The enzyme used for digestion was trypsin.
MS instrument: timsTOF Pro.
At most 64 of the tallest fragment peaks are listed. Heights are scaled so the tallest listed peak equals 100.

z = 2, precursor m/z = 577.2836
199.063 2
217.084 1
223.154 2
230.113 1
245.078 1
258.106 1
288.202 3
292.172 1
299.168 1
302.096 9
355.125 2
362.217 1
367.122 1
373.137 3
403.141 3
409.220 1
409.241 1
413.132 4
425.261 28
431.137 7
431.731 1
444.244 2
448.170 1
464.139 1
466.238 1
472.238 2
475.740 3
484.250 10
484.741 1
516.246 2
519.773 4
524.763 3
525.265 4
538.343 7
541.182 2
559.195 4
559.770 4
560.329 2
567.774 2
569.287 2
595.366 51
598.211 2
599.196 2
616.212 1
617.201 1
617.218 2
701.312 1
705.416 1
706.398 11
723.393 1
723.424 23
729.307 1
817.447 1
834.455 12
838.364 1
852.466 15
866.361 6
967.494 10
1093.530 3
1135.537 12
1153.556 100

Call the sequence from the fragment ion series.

The neutral mass of the precursor (m/z 577.2836, 2+) is 1152.553 Da.

y series, C-terminal end first, starting from the mass of water plus a proton (19.018):
y2 288.202: +269.184 = possibly L/I + R (order not shown)
y3 425.261: +137.059 = H
y4 538.343: +113.082 = L/I
y5 595.366: +57.023 = G
y6 723.424: +128.058 = Q
y7 852.466: +129.042 = E
y8 967.494: +115.028 = D
The last y ion falls 186.07 short of MH+, which corresponds to possibly W, or A + D, or E + G (order not shown)

The b series goes from the N-terminus, and its starting value is a proton (1.007):
b 302.096: +301.089 = possibly D + W (order not shown)
b 431.137: +129.041 = E
b 559.195: +128.058 = Q
b 616.212: +57.017 = G
b 729.307: +113.095 = L/I
b 866.361: +137.054 = H
MH+ - H2O - last b ion: 269.19 = possibly L/I + R (order not shown)

These singly charged ions give only part of the sequence: [186.07]DEQGLH[269.184]. L is written for L/I.

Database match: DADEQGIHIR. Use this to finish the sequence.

186.07: DA, 186.064 by calculation
269.184: IR, 269.185 by calculation
Total: 1152.552 Da calculated, 1152.553 Da from the precursor.

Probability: 0.99
Fragment matches:
- parent, 1153.56
- y5, 595.37
- y3, 425.26
- y6, 723.42
- y7, 852.47
- y7-H2O, 834.46
- y6-NH3, 706.40
- y8, 967.49
- y8++, 484.25
- b3, 302.10
- b4, 431.14
- y4, 538.34
- b8, 866.36
- y9++, 519.77
- b5, 559.20
- b4-H2O, 413.13
- y2, 288.20
- y8-NH3++, 475.74
- internal DEQ, 373.14
- b5-H2O, 541.18
- b6-NH3, 599.20
- internal DEQ-H2O, 355.13
- b6-H2O, 598.21
- a7, 701.31
- y6++, 362.22
- b6, 616.21
- a8, 838.36
- internal DE, 245.08
- b7, 729.31
- internal EQ, 258.11
- internal EQ-CO, 230.11
- internal QGI, 299.17